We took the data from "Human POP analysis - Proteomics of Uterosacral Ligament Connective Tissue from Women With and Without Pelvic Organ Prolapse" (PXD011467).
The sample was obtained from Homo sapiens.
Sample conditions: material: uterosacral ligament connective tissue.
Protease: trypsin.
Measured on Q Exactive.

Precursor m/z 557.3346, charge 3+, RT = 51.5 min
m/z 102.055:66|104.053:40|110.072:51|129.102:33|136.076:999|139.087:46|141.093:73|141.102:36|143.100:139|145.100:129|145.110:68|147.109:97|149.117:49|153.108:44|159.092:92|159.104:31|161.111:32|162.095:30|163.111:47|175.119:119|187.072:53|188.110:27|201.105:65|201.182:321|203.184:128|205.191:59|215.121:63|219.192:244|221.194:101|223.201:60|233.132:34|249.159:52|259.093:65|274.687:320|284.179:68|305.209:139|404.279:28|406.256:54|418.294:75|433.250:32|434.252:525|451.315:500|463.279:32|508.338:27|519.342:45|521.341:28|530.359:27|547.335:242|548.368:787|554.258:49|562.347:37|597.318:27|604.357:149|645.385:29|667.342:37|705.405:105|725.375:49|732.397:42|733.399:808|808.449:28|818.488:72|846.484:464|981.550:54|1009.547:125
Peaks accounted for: 102.055 -> imm. E, 136.076 -> imm. Y, 187.072 -> int. GE, 274.687 -> y2++, 305.209 -> intact tag, 406.256 -> a1+, 434.252 -> b1+, 451.315 -> y1+, 519.342 -> a2+, 530.359 -> y2-H2O+, 547.335 -> b2+, 548.368 -> y2+, 604.357 -> b3+, 705.405 -> a4+, 733.399 -> b4+, 818.488 -> a5+, 846.484 -> b5+, 981.550 -> a6+, 1009.547 -> b6+
Top hit: (itraq8)-EIGELYLPK(itraq8)
Confidence: 99%
Mods: an iTRAQ 8-plex tag on the N-terminus and an iTRAQ 8-plex tag on K9; Calculated mass: 1668.9912 Da; Matched intensity: 65%; Backbone bonds with an ion: 8 of 8; Protein: Alpha-1-antichymotrypsin (SERPINA3, P01011); Residues: 307-315; Species: Homo sapiens; Observed mass: 1668.982 Da; Order not shown by the fragments: none